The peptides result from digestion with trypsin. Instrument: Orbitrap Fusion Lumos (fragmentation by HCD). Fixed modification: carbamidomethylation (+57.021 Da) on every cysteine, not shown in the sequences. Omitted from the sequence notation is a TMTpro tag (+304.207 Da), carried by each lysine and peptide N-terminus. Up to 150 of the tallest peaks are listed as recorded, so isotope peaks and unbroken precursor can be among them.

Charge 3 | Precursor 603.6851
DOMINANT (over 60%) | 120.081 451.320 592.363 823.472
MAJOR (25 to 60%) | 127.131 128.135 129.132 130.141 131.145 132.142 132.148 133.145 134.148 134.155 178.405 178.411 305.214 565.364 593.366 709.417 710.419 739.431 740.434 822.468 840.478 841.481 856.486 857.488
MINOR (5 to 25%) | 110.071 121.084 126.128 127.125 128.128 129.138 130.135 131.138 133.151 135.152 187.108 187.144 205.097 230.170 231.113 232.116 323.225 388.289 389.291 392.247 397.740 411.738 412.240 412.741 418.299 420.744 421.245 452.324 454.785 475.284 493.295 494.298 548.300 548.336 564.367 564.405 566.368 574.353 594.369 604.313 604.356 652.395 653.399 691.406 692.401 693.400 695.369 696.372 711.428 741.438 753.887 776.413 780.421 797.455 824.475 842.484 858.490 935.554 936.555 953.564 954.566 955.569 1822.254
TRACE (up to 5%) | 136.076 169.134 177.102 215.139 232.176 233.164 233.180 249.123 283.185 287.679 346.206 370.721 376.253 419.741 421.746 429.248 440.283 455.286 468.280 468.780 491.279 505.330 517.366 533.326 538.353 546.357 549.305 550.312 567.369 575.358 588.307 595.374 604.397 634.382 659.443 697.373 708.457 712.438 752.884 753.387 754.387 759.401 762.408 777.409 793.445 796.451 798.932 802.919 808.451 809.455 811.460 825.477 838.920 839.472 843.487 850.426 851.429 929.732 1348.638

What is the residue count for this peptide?
A total of 11 residues.

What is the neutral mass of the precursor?
1808.033 Da; that is (m/z − 1.00728) times 3.

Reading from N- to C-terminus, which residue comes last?
K = lysine.

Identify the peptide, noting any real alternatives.
1. STVFTIFGSNK | 0.99

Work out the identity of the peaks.
120.08 imm. F, 121.08 imm. F isotope, 126.13 reporter ion, 127.13 reporter ion, 127.13 reporter ion, 128.13 reporter ion, 128.14 reporter ion, 129.13 reporter ion, 129.14 reporter ion, 130.14 reporter ion, 130.14 reporter ion, 131.14 reporter ion, 131.15 reporter ion, 132.14 reporter ion, 132.15 reporter ion, 133.15 reporter ion, 133.15 reporter ion, 134.15 reporter ion, 134.16 reporter ion, 135.15 reporter ion, 177.10 FG-CO internal, 187.14 TI-CO internal, 205.10 FG internal, 215.14 TI internal, 231.11 FT-H2O internal, 232.12 FT-H2O internal isotope, 249.12 FT internal, 283.19 y2^2, 305.21 intact tag, 346.21 y4-H2O^2, 392.25 b1, 419.74 y5-H2O^2, 451.32 y1, 452.32 y1 isotope, 475.28 b2-H2O, 493.30 b2, 494.30 b2 isotope, 548.34 y2-NH3, 564.37 a3, 565.36 y2, 566.37 y2 isotope, 567.37 y2 2nd isotope, 574.35 b3-H2O, 592.36 b3, 593.37 b3 isotope, 594.37 b3 2nd isotope, 595.37 b3 3rd isotope, 634.38 y3-H2O, 652.40 y3, 653.40 y3 isotope, 691.41 y4-H2O, 709.42 y4, 710.42 y4 isotope, 711.43 y4 2nd isotope, 712.44 y4 3rd isotope, 739.43 b4, 740.43 b4 isotope, 741.44 b4 2nd isotope, 822.47 b5-H2O, 840.48 b5, 841.48 b5 isotope, 842.48 b5 2nd isotope, 843.49 b5 3rd isotope, 856.49 y5, 935.55 b6-H2O, 953.56 b6, 954.57 b6 isotope, 955.57 b6 2nd isotope

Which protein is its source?
Sortilin-related receptor (SORL1, Q92673), residues 594 to 604.

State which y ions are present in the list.
y1, y2, y3, y4 and y5.

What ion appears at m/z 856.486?
Assignment for m/z 856.486: y5, i.e. the last 5 residues (FGSNK), charge 1+.